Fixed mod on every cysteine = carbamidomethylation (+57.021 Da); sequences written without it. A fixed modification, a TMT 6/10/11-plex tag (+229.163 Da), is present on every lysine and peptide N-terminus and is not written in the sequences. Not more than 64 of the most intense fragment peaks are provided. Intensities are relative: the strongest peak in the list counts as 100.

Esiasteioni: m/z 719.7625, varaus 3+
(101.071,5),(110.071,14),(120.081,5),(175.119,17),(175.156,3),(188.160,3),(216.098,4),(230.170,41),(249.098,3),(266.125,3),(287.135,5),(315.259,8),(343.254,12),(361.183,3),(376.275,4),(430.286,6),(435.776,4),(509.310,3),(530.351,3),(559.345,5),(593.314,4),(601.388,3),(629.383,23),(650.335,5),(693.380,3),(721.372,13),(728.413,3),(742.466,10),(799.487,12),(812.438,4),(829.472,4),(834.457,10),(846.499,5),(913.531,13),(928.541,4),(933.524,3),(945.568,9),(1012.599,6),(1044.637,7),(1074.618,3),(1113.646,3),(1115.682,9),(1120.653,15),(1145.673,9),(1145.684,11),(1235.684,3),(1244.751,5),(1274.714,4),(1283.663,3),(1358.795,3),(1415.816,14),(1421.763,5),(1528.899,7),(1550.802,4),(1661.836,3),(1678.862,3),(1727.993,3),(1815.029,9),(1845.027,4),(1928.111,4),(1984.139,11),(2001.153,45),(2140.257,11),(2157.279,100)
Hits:
1) LSQALGNVTVVQKGER: high
Modifications: only the fixed ones; Bond coverage: 12 of 15; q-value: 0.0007; Protein match: ATP-dependent (S)-NAD(P)H-hydrate dehydratase (NAXD, Q8IW45); Protein positions: 234-249; Precursor neutral mass: 2156.266 Da; Order not fixed by the main ion series: Q3-A4, Q12-K13, G14-E15
What each peak is:
(101.071,5) (imm(Q)),(110.071,14) (none),(120.081,5) (none),(175.119,17) (y1),(175.156,3) (none),(188.160,3) (none),(216.098,4) (none),(230.170,41) (whole tag),(249.098,3) (none),(266.125,3) (none),(287.135,5) (y2-NH3),(315.259,8) (a1),(343.254,12) (b1),(361.183,3) (y3),(376.275,4) (none),(430.286,6) (b2),(435.776,4) (none),(509.310,3) (none),(530.351,3) (a3),(559.345,5) (none),(593.314,4) (none),(601.388,3) (a4),(629.383,23) (b4),(650.335,5) (none),(693.380,3) (none),(721.372,13) (none),(728.413,3) (none),(742.466,10) (b5),(799.487,12) (b6),(812.438,4) (none),(829.472,4) (y5-NH3),(834.457,10) (none),(846.499,5) (y5),(913.531,13) (b7),(928.541,4) (y6-NH3),(933.524,3) (none),(945.568,9) (y6),(1012.599,6) (b8),(1044.637,7) (y7),(1074.618,3) (none),(1113.646,3) (b9),(1115.682,9) (none),(1120.653,15) (none),(1145.673,9) (none),(1145.684,11) (y8),(1235.684,3) (none),(1244.751,5) (y9),(1274.714,4) (none),(1283.663,3) (none),(1358.795,3) (y10),(1415.816,14) (y11),(1421.763,5) (none),(1528.899,7) (y12),(1550.802,4) (none),(1661.836,3) (none),(1678.862,3) (none),(1727.993,3) (y14),(1815.029,9) (y15),(1845.027,4) (none),(1928.111,4) (none),(1984.139,11) (none),(2001.153,45) (none),(2140.257,11) (none),(2157.279,100) (precursor)

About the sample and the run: This sample is of Homo sapiens origin. Recorded for this sample: material: esophageal biopsy; multiplexed: Barrett's esophagus, paired adjacent normal and non-Barrett's control biopsies. Digested with trypsin. Run on Q Exactive HF-X. These are deconvoluted peaks, so an ion of higher charge, the precursor included, can appear at its 1+ m/z.